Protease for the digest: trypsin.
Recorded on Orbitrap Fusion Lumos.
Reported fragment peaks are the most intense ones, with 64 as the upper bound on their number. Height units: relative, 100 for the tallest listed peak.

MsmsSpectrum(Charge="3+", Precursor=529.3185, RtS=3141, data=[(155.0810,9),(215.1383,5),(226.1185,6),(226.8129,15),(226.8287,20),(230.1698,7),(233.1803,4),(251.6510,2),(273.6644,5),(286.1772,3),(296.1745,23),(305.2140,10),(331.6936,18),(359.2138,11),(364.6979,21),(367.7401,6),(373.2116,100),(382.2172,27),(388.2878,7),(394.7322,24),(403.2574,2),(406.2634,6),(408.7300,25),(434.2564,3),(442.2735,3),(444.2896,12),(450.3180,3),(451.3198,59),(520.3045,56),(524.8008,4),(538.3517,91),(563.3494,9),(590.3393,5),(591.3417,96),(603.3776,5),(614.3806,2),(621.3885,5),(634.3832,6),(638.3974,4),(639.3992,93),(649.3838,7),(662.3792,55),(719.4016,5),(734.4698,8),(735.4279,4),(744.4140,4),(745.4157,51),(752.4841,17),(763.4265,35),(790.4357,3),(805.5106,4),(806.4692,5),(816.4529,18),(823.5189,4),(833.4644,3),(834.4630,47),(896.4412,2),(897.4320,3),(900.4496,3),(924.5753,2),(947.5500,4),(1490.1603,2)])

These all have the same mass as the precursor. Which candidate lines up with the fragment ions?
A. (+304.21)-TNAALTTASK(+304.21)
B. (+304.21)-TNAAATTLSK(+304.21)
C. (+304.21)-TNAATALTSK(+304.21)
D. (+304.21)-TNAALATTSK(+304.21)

Select C ((+304.21)-TNAATALTSK(+304.21)).

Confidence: firm
Ions assigned:
ion	m/z
b3	591.3417
y3	639.3992
y2	538.3517
y1	451.3198
b2	520.3045
b4	662.3792
b5-18	745.4157
b6	834.4630
b5	763.4265
b6-18	816.4529
y4	752.4841
cleaved tag	305.2140
a3	563.3494
y4-18	734.4698
b1	406.2634
a4	634.3832
y4-18(2+)	367.7401
a6	806.4692
y3-18	621.3885
internal-LT	215.1383
y5	823.5189
y5-18	805.5106
b7	947.5500
a5	735.4279
internal-TAL	286.1772
y6	924.5753
y5-18(2+)	403.2574